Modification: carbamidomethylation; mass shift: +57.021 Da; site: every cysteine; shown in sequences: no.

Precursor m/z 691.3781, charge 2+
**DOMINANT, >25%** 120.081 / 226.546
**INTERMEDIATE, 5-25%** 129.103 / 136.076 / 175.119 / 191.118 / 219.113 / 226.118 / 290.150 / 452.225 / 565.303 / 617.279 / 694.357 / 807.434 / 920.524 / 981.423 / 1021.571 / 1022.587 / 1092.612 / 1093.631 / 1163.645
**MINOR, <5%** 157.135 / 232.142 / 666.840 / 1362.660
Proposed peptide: FAAATILEIGYGR (0.99)
Modifications: none; Calculated monoisotopic mass: 1380.7402 Da; Precursor error: +1.1 ppm
Identified fragments: y1 175.119; y2 232.142; y4 452.225; y5 565.303; y6 694.357; y7 807.434; y8 920.524; y9 1021.571; y10 1092.612; y11 1163.645; b2 219.113; b3 290.150; a2 191.118; imm(F) 120.081; imm(Y) 136.076

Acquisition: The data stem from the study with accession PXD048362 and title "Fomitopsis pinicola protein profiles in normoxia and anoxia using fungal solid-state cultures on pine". Derived from Fomitopsis pinicola. The proteins underwent trypsin digestion. The mass spectrometer used for acquisition was Orbitrap Exploris 480.